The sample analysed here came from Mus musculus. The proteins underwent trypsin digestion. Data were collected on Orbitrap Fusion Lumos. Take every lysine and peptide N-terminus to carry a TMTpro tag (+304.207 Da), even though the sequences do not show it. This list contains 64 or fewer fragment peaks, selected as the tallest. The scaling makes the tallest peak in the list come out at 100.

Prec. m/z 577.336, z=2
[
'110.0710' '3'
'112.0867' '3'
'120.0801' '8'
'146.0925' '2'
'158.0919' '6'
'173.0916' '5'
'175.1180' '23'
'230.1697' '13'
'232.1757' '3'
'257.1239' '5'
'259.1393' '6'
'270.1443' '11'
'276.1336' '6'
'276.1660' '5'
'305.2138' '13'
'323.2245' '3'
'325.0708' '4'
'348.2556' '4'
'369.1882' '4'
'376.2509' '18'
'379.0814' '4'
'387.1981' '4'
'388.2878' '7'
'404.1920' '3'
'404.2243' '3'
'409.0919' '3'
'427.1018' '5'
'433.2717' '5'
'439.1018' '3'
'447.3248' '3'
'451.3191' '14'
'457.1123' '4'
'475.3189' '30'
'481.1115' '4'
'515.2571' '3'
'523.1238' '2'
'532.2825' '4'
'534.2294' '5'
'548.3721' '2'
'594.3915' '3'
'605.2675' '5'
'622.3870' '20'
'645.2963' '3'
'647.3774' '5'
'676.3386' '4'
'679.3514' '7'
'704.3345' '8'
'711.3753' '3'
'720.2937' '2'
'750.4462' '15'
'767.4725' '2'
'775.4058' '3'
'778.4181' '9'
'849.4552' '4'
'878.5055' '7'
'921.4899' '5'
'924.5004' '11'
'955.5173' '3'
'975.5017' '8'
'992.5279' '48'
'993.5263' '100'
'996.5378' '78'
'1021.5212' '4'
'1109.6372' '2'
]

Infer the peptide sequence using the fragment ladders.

The precursor at m/z 577.336, charge 2+, has a neutral mass of 1152.657 Da.

y ladder, read from the C-terminal end, beginning with water plus a proton (19.018):
y1 175.1180: +156.1002 = R
y2 276.1660: +101.0480 = T
y3 404.2243: +128.0583 = Q
y4 532.2825: +128.0582 = Q
y5 679.3514: +147.0689 = F
y6 778.4181: +99.0667 = V
Last y ion to whole peptide (MH+): 375.25 = A with the terminal +304.21

b ladder (N-terminus first), start = proton (1.007):
b1 376.2509: +375.2436 = A with the terminal +304.21
b2 475.3189: +99.0680 = V
b3 622.3870: +147.0681 = F
b4 750.4462: +128.0592 = Q
b5 878.5055: +128.0593 = Q
Remaining mass between the last b ion and MH+ - H2O: 257.15 = a gap that could be R + T

AVFQQTR is the matched peptide, and its calculated mass is 1152.658 Da.

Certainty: secure, 99%
Assignments: imm. R-NH3 = 112.0867; imm. F = 120.0801; y1-NH3 = 158.0919; y1 = 175.1180; y2-NH3 = 259.1393; y2 = 276.1660; whole tag = 305.2138; a1 = 348.2556; b1 = 376.2509; y3-NH3 = 387.1981; int. FQQ = 404.1920; y3 = 404.2243; a2 = 447.3248; b2 = 475.3189; y4-NH3 = 515.2571; y4 = 532.2825; a3 = 594.3915; b3 = 622.3870; y5 = 679.3514; b4 = 750.4462; y6 = 778.4181; b5 = 878.5055